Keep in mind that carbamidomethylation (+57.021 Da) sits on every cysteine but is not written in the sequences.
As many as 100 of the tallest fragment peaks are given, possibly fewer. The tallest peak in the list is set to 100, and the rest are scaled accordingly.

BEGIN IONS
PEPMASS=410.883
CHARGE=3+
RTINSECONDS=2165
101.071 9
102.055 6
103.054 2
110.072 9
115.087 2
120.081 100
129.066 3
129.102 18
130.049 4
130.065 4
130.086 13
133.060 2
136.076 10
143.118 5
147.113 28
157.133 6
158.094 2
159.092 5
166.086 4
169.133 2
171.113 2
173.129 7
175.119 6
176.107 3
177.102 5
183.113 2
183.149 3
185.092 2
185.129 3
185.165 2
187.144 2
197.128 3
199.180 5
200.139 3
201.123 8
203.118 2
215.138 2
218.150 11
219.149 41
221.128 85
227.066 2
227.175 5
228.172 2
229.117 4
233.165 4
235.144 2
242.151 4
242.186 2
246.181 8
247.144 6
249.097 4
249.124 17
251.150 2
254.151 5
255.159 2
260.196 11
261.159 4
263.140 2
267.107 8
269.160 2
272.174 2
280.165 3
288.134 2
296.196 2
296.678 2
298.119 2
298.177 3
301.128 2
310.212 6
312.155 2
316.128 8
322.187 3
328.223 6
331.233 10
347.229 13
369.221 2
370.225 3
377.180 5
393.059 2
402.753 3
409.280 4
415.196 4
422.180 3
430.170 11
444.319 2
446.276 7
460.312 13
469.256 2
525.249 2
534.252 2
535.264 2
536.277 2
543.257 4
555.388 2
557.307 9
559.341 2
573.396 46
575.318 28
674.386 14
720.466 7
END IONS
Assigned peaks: y1+ (147.113), y2+ (218.150), y3+ (331.233), y4+ (444.319), y5+ (559.341), b2+ (267.107), b3+ (430.170), b4+ (543.257), y1-H2O+ (129.102), y1-NH3+ (130.086), y2-H2O+ (200.139), y2-NH3+ (201.123), b2-H2O+ (249.097), b4-H2O+ (525.249), a1+ (102.055), imm. H (110.072), imm. Y (136.076)
Ranked matches:
1) EHYLEDILAK, probability 99%
Mods: none; Intensity explained: 19%; Cleavages seen: 8 of 9; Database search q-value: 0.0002; Source protein: ATP-dependent RNA helicase DHX30 (DHX30, Q7L2E3)

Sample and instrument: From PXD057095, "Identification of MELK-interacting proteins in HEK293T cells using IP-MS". Taxon: Homo sapiens. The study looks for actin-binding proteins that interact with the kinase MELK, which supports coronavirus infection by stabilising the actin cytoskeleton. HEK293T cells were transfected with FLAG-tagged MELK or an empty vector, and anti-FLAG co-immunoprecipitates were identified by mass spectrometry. Conditions of this sample: strain: HEK293T; material: cell lysate; extract: anti-FLAG immunoprecipitate, 3×FLAG peptide eluate; time: 48 h after transfection. The peptides result from digestion with trypsin. MS/MS on Q Exactive HF, fragmentation by HCD.